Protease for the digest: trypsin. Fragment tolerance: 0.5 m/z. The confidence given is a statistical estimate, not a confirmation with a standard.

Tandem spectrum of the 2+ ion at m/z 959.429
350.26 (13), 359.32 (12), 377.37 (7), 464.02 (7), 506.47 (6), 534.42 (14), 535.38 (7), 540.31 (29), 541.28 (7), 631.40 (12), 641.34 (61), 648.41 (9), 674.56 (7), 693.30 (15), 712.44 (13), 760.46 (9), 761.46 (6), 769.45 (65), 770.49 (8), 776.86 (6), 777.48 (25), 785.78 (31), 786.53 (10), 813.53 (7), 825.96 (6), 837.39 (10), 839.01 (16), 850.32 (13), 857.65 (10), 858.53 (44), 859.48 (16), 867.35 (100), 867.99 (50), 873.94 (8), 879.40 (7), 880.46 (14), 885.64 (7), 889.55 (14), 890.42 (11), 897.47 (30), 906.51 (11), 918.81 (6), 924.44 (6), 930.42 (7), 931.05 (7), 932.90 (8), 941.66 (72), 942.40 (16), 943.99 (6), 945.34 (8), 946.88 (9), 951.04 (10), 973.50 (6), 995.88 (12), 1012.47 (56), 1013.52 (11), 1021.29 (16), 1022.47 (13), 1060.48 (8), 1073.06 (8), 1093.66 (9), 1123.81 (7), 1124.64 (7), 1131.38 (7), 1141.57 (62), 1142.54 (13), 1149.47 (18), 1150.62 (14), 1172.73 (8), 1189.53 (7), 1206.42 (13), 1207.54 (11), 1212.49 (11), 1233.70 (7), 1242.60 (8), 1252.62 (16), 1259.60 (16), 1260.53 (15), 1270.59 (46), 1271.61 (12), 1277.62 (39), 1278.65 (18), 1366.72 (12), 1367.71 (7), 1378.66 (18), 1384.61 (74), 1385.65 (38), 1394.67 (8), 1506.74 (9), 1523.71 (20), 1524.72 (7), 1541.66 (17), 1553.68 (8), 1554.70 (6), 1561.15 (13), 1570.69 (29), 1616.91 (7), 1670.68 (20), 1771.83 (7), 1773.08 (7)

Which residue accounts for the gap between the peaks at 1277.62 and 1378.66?
The match is threonine (T): gap 101.04, residue mass 101.05.

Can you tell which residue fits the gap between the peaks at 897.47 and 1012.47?
The observed gap, 115.00, agrees with the residue mass of aspartate (D), 115.03.

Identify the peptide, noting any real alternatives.
* AIYWNEEDQGATYETK: 99%

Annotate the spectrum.
- y(3), 377.37
- y(4), 540.31
- y(5), 641.34
- y(6), 712.44
- y(7), 769.45
- y(8), 897.47
- y(9), 1012.47
- y(10), 1141.57
- y(11), 1270.59
- y(12), 1384.61
- y(13), 1570.69
- y(13)^2, 785.78
- y(14)^2, 867.35
- b(4), 534.42
- b(5), 648.41
- b(6), 777.48
- b(7), 906.51
- b(9), 1149.47
- b(10), 1206.42
- b(11), 1277.62
- b(12), 1378.66
- b(13), 1541.66
- b(14), 1670.68
- b(15), 1771.83
- y(3)-H2O, 359.32
- y(8)-H2O, 879.40
- y(8)-NH3, 880.46
- y(11)-H2O, 1252.62
- y(13)-NH3, 1553.68
- y(13)-H2O^2, 776.86
- y(14)-H2O^2, 858.53
- b(5)-NH3, 631.40
- b(6)-NH3, 760.46
- b(7)-NH3, 889.55
- b(9)-H2O, 1131.38
- b(10)-NH3, 1189.53
- b(11)-H2O, 1259.60
- b(13)-H2O, 1523.71
- b(4) iso1, 535.38
- y(4) iso1, 541.28
- y(7) iso1, 770.49
- y(9) iso1, 1013.52
- y(10) iso1, 1142.54
- b(9) iso1, 1150.62
- b(10) iso1, 1207.54
- y(11) iso1, 1271.61
- b(11) iso1, 1278.65
- y(12) iso1, 1385.65
- y(13)-NH3 iso1, 1554.70

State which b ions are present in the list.
b4, b5, b6, b7, b9, b10, b11, b12, b13, b14 and b15.